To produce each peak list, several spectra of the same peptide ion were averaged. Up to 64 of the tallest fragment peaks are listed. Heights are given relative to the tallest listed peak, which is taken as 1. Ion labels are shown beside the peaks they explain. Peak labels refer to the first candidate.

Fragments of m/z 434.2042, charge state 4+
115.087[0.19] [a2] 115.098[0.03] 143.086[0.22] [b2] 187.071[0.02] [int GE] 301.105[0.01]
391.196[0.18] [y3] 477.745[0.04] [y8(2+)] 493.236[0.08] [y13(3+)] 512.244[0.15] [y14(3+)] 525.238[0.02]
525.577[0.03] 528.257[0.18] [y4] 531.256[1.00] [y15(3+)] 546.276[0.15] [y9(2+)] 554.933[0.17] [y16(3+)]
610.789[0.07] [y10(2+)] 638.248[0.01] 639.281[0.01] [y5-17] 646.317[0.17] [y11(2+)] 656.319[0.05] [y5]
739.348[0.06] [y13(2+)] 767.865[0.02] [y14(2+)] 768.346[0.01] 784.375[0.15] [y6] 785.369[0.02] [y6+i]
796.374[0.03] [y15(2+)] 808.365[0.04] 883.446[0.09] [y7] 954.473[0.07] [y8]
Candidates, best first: {"AAGGGEAEHAVQQHSER": "almost certain, 99%"}
PTMs: none; Explained intensity: 95%; Bond coverage: 13 of 16; Residues whose order the peaks leave open: G5-E6, S15-R17

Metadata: Origin (species): Zea mays. Fragmentation by CID.